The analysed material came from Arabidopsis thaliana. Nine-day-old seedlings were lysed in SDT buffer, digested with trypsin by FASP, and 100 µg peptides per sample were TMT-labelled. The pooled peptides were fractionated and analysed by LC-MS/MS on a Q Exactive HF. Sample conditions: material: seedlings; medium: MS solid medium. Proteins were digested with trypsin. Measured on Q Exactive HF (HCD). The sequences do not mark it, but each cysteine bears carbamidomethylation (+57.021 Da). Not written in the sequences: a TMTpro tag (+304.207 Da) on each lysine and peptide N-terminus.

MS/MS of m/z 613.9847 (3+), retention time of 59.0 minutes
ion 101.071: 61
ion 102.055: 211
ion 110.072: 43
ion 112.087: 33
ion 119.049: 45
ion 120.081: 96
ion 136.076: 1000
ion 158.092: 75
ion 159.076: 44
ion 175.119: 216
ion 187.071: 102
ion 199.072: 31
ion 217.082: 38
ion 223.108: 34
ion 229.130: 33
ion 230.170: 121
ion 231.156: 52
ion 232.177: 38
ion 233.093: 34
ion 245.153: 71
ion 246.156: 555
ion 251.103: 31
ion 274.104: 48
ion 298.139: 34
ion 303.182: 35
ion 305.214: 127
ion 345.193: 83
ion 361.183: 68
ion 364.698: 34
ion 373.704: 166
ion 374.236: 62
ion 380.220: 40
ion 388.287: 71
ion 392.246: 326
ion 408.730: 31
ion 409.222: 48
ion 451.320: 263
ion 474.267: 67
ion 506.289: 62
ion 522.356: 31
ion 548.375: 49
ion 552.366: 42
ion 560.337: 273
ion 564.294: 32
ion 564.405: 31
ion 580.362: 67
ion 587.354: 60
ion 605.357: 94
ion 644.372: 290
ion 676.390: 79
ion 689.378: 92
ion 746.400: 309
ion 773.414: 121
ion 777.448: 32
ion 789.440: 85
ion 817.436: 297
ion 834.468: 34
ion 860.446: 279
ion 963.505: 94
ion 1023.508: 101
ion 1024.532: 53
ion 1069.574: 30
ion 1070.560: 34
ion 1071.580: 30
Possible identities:
1. SPAEGAYSEGLLN(deam)AR [99%]
Formula: C73[13C]7H127N19[15N]2O28
Matched intensity: 70%
Bonds covered: 13 of 14
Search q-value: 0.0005
Precursor neutral mass: 1838.932 Da
Residues whose order the peaks leave open: P2-A3
Labelled peaks:
- E immonium, 102.055
- R-NH3 immonium, 112.087
- Y immonium, 136.076
- y1-NH3, 158.092
- int EG-CO, 159.076
- y1, 175.119
- int EG, 187.071
- int SE-H2O, 199.072
- int SE, 217.082
- int YS-CO, 223.108
- y2-NH3, 229.130
- int YS-H2O, 233.093
- y2, 246.156
- int YS, 251.103
- int SEG, 274.104
- int PAE, 298.139
- whole tag, 305.214
- y3, 361.183
- b1, 392.246
- y4, 474.267
- b3, 560.337
- y5, 587.354
- y6, 644.372
- b4, 689.378
- b5, 746.400
- y7, 773.414
- a6, 789.440
- b6, 817.436
- y8, 860.446
- y9, 1023.508